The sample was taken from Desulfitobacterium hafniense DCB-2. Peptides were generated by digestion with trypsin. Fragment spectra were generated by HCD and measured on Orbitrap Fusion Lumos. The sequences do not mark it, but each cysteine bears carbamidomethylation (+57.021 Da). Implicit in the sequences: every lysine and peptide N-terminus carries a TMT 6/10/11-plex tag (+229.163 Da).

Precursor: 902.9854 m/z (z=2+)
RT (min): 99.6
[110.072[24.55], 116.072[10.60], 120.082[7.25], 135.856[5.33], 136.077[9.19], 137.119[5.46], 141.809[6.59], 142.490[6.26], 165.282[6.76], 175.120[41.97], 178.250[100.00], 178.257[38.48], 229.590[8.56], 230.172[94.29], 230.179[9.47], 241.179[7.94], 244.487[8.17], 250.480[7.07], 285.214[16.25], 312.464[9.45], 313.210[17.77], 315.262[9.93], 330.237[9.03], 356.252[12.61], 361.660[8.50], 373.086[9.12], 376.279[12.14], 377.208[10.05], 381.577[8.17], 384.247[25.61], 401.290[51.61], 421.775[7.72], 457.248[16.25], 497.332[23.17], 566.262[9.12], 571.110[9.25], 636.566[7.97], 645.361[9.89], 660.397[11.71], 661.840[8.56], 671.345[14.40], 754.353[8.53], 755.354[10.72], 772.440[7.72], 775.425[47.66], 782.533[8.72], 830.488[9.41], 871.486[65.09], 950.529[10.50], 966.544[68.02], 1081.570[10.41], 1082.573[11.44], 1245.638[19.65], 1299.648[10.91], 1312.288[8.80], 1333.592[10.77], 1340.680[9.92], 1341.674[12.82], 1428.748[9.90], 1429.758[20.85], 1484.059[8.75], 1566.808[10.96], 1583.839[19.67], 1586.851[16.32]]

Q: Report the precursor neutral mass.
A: 1803.956 Da; that is (m/z − 1.00728) times 2.

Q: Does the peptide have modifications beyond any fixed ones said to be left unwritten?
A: Yes, record oxidation on M1.

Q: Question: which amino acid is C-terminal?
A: Arginine (R)

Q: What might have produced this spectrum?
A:
- M(+15.99)ALYDHALEDILR (confidence 98%)

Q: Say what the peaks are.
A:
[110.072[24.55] [imm(H)], 116.072[10.60] [unknown], 120.082[7.25] [unknown], 135.856[5.33] [unknown], 136.077[9.19] [imm(Y)], 137.119[5.46] [unknown], 141.809[6.59] [unknown], 142.490[6.26] [unknown], 165.282[6.76] [unknown], 175.120[41.97] [y1], 178.250[100.00] [unknown], 178.257[38.48] [unknown], 229.590[8.56] [unknown], 230.172[94.29] [intact tag], 230.179[9.47] [unknown], 241.179[7.94] [unknown], 244.487[8.17] [unknown], 250.480[7.07] [unknown], 285.214[16.25] [unknown], 312.464[9.45] [unknown], 313.210[17.77] [unknown], 315.262[9.93] [unknown], 330.237[9.03] [unknown], 356.252[12.61] [unknown], 361.660[8.50] [unknown], 373.086[9.12] [unknown], 376.279[12.14] [unknown], 377.208[10.05] [b1], 381.577[8.17] [unknown], 384.247[25.61] [b2-CH4SO], 401.290[51.61] [y3], 421.775[7.72] [unknown], 457.248[16.25] [unknown], 497.332[23.17] [b3-CH4SO], 566.262[9.12] [unknown], 571.110[9.25] [unknown], 636.566[7.97] [unknown], 645.361[9.89] [y5], 660.397[11.71] [b4-CH4SO], 661.840[8.56] [unknown], 671.345[14.40] [unknown], 754.353[8.53] [unknown], 755.354[10.72] [unknown], 772.440[7.72] [unknown], 775.425[47.66] [b5-CH4SO], 782.533[8.72] [unknown], 830.488[9.41] [unknown], 871.486[65.09] [unknown], 950.529[10.50] [unknown], 966.544[68.02] [y8], 1081.570[10.41] [y9], 1082.573[11.44] [y9 isotope], 1245.638[19.65] [unknown], 1299.648[10.91] [unknown], 1312.288[8.80] [unknown], 1333.592[10.77] [unknown], 1340.680[9.92] [b10-CH4SO], 1341.674[12.82] [b10-CH4SO isotope], 1428.748[9.90] [y12], 1429.758[20.85] [unknown], 1484.059[8.75] [unknown], 1566.808[10.96] [unknown], 1583.839[19.67] [unknown], 1586.851[16.32] [unknown]]

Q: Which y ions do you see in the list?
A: y1, y3, y5, y8, y9 and y12.

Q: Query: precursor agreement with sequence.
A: We calculate m/z 902.9769, so the error is +9.4 ppm.

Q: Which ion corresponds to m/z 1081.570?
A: Identity of m/z 1081.570: y9 - the last 9 residues (DHALEDILR), charge 1+.

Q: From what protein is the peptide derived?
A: Oligopeptidase F (Dhaf_3050, B8G012), residues 135 to 147.